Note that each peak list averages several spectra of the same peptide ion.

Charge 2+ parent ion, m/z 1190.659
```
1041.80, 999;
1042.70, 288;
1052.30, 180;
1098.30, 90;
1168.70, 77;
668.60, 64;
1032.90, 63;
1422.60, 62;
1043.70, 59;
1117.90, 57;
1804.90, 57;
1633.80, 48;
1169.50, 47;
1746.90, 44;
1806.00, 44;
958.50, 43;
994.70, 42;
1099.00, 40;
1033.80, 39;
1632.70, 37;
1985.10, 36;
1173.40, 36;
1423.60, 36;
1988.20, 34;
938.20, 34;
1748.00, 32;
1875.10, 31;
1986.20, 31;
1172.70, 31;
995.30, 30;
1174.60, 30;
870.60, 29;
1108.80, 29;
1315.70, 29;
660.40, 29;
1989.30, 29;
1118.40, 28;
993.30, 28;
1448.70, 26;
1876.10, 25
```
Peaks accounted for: 958.50 b10+ | 1041.80 y19++ | 1052.30 b20++ | 1098.30 y20++ | 1168.70 b12+ | 1169.50 b12+ isotope | 1315.70 b13+ | 1422.60 y12+ | 1423.60 y12+ isotope | 1632.70 y14+ | 1633.80 b16+ | 1746.90 b17+ | 1748.00 b17+ isotope | 1875.10 b18+ | 1876.10 b18+ isotope | 1985.10 y18+ | 1986.20 y18+ isotope | 1988.20 b19+ | 1989.30 b19+ isotope
Ranking:
- GKLPPGPTPLPIFGNFLQIDMK (prob. 99%)
PTMs: none
Formula: C113H178N26O28S
Share of listed intensity explained: 64%
Bonds covered: 12 of 21
Protein match: Cytochrome P450 2C12, female-specific (Cyp2c12, P11510)
Residues: 27-48

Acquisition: The sample was sourced from Rattus norvegicus. MS2 fragmentation method: CID. Fragment masses are of low resolution, good to about 0.5 m/z.